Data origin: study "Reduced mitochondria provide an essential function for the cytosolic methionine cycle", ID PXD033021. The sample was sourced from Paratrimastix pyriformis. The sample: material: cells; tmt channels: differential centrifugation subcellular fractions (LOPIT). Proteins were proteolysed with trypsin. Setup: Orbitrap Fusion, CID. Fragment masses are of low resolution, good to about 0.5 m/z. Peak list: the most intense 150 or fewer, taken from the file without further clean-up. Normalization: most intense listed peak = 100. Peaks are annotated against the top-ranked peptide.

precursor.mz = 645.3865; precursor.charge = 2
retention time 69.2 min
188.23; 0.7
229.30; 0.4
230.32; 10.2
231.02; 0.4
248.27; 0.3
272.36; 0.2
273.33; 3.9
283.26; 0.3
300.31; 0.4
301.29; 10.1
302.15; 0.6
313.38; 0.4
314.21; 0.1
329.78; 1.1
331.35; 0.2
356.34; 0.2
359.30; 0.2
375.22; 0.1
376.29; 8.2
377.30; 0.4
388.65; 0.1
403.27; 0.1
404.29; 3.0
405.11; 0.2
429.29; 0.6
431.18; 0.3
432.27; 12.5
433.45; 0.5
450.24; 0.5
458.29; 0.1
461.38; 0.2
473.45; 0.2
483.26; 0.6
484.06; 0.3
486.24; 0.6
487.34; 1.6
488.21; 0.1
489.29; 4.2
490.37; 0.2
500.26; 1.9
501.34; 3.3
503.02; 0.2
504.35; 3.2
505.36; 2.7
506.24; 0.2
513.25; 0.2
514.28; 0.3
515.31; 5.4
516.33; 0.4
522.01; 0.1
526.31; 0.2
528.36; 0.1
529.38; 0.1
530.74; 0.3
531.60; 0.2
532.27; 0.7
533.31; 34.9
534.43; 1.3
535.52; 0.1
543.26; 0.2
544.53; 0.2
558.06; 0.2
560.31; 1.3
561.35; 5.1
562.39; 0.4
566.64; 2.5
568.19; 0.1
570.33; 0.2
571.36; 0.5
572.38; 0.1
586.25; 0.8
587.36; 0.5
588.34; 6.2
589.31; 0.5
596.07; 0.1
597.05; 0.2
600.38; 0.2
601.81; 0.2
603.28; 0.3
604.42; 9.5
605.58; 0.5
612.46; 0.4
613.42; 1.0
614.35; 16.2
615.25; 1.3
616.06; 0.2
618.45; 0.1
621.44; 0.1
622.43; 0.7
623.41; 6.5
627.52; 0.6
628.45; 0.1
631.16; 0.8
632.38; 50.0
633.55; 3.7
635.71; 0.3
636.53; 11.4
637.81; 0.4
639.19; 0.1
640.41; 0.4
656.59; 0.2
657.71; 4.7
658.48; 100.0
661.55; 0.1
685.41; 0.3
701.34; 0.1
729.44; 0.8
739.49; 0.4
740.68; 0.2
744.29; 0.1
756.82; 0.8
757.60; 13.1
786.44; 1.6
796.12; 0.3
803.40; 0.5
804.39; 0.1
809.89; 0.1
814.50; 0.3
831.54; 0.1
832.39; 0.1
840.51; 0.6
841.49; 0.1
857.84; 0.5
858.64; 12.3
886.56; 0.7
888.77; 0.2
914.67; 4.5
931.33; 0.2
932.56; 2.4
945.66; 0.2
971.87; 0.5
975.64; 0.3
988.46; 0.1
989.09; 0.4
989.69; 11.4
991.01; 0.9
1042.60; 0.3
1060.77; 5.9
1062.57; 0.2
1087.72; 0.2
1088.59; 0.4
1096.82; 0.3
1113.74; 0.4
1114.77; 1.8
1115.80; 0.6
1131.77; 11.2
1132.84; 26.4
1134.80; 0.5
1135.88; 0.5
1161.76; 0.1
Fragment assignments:
- y1 +K[TMT6plex], 376.29
- y2 +Q, 504.35
- y3 +G, 561.35
- y4 +P, 658.48
- y5 +V, 757.60
- y6 +T, 858.64
- y7 +M, 989.69
- b1 +[TMT6plex]-A, 301.29
- b2 +M, 432.27
- b3 +T, 533.31
- b4 +V, 632.38
- b7 +PGQ, 914.67
- b3-H2O, 515.31
- b4-H2O, 614.35
- a1, 273.33
- a2, 404.29
- a4, 604.42
- prec-H2O 2+, 636.53
- y1 isotope, 377.30
- b2 isotope, 433.45
- b3-H2O isotope, 516.33
- b3 isotope, 534.43
- y3 isotope, 562.39
- b4-H2O isotope, 615.25
- b4 isotope, 633.55
Proposed sequence: [TMT6plex]-AMTVPGQK[TMT6plex]
Reliability: secure, 99%
Elemental formula: C51[13C]8H102N12[15N]2O15S
Error: +0.4 ppm
Matched intensity: 71%
Backbone bonds with an ion: 7 of 7
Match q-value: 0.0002
Protein: Serine hydroxymethyltransferase (PAPYR_1430, M4QUY1)
Protein positions: 432-439
Organism: Paratrimastix pyriformis